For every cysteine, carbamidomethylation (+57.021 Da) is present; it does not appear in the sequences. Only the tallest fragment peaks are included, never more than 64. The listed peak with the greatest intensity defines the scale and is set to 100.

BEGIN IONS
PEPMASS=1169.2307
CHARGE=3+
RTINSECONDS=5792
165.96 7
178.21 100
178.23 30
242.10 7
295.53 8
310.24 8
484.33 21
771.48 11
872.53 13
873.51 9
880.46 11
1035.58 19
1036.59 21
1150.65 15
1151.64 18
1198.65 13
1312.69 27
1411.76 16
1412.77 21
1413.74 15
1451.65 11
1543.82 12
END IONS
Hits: {"GK(gg)NQAFIEMNTEEAANTMVNYYTSVTPVLR": "60%"}
Observed mass: 3504.670 Da
Ion assignments:
y11 1312.69
y4 484.33
y12 isotope 1412.77
y9 isotope 1036.59
y9 1035.58
y12 1411.76
y10 1198.65
y8 872.53
y7 771.48

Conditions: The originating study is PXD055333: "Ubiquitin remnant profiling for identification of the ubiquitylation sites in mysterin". Organism of origin: Homo sapiens. The protein sample was treated with trypsin for digestion. Measured on Orbitrap Fusion Lumos (HCD).